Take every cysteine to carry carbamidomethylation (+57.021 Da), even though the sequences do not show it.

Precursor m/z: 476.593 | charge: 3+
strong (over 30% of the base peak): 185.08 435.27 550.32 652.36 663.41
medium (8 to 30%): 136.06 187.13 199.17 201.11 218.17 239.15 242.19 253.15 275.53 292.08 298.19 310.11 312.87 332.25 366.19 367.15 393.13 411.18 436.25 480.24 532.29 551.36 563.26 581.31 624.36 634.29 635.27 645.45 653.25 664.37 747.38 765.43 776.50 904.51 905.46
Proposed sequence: GDHTLGALLDHLR[Label:13C(6)15N(4)]
How sure: confident, 99%
Runners-up: none in contention
Modified residues: a heavy SILAC label on R13 | Elemental formula: C55[13C]6H100N16[15N]4O19 | Taxon: Homo sapiens | Observed mass: 1426.757 Da | Residues the ladder does not order: G1-H3
Identified fragments: 185.08 y1, 218.17 y3++, 292.08 b3-H2O, 298.19 y2, 310.11 b3, 332.25 y5++, 393.13 b4-H2O, 411.18 b4, 435.27 y3, 436.25 y3 M+1, 532.29 y4-H2O, 550.32 y4, 551.36 y4 M+1, 563.26 b6-H2O, 581.31 b6, 634.29 b7-H2O, 635.27 b7-H2O M+1, 652.36 b7, 653.25 b7 M+1, 663.41 y5, 664.37 y5 M+1, 747.38 b8-H2O, 765.43 b8, 776.50 y6, 904.51 y8, 905.46 y8 M+1

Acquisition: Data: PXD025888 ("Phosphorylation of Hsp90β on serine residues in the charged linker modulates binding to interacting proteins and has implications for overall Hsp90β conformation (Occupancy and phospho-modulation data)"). The analysed material came from Homo sapiens. The mass spectrometer was Orbitrap Fusion. Expect fragment mass errors of up to 0.5 m/z.